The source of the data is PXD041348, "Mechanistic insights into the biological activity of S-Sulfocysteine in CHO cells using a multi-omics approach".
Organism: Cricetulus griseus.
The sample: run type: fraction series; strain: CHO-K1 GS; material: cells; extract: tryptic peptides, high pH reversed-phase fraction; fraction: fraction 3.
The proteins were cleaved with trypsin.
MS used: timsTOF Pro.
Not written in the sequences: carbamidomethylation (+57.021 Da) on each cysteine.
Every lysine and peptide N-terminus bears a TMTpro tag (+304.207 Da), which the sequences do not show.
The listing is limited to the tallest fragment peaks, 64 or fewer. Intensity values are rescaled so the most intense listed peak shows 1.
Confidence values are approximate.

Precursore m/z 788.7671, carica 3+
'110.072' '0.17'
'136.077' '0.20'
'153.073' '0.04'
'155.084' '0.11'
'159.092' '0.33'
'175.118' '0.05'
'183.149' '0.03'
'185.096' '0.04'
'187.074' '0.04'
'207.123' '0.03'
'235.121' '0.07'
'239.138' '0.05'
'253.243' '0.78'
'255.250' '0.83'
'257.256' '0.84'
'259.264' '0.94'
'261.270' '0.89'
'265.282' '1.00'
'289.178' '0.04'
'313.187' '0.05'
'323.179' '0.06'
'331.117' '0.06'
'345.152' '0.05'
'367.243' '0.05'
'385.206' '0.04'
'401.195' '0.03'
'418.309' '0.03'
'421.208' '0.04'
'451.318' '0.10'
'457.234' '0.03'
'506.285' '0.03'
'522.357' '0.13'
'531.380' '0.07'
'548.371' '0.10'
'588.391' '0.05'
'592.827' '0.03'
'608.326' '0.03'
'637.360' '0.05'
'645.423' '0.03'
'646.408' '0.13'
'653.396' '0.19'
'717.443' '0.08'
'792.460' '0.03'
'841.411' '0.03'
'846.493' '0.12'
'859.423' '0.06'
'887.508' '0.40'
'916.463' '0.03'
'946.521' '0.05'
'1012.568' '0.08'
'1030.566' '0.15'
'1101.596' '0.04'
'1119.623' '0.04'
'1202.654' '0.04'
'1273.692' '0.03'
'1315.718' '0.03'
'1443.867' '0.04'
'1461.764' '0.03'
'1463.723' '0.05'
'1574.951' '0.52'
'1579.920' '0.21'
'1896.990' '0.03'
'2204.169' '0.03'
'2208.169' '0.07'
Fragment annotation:
mz,ion
451.318,y1 +K
522.357,y2 +A
653.396,y3 +M
887.508,y5 +PH
531.380,b2 +LI
646.408,b3 +D
717.443,b4 +A
846.493,b5 +E
1119.623,b8 +TTA
1030.566,b7-H2O
1101.596,b8-H2O
1202.654,b9-H2O
1273.692,b10-H2O
110.072,imm H
159.092,imm W
Top candidate: LIDAETTATAWPHMAK - 0.99
Modified residues: only the fixed ones
Molecular formula: C94[13C]14H172N22[15N]4O30S
Monoisotopic mass: 2363.2804 Da
Backbone bonds with an ion: 9 of 15
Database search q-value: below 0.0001
Observed mass: 2363.279 Da
Residues the ladder does not order: L1-I2, T6-A8, T9-W11, P12-H13